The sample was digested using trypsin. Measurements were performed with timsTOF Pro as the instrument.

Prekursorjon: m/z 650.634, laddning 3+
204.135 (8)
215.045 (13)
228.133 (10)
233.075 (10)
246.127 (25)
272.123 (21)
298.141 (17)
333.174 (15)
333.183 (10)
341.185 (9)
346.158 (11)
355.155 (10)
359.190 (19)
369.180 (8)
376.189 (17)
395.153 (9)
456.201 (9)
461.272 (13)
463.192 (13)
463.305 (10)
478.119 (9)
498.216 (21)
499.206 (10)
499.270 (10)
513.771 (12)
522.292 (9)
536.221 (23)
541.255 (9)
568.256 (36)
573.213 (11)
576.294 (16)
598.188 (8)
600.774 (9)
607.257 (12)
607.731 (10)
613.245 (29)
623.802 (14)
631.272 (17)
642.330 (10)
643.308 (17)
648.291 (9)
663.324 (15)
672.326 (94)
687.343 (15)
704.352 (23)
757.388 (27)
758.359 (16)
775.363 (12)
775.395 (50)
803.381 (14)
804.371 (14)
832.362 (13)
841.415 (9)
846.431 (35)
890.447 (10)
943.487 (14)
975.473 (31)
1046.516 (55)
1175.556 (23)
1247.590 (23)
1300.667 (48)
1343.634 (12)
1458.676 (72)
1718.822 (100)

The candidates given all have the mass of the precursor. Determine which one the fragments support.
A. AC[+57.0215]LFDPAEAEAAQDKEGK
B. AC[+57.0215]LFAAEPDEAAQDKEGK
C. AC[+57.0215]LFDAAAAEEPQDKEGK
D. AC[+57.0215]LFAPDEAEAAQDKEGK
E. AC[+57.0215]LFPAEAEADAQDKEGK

The peptide is AC[+57.0215]LFDPAEAEAAQDKEGK (A).

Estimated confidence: 99%
Marked peaks: 204.135 [y(2)], 272.123 [internal AEA], 298.141 [internal PAE], 333.174 [y(3)], 369.180 [internal PAEA], 376.189 [internal LFD], 461.272 [y(4)], 498.216 [internal PAEAE], 536.221 [internal C[+57.0215]LFD], 576.294 [y(5)], 607.257 [b(5)], 623.802 [y(12)²⁺], 663.324 [y(13)-H2O²⁺], 672.326 [y(13)²⁺], 687.343 [y(6)-NH3], 704.352 [y(6)], 757.388 [y(7)-H2O], 758.359 [y(7)-NH3], 775.395 [y(7)], 803.381 [y(15)²⁺], 846.431 [y(8)], 975.473 [y(9)], 1046.516 [y(10)], 1175.556 [y(11)], 1343.634 [y(13)], 1458.676 [y(14)], 1718.822 [y(16)]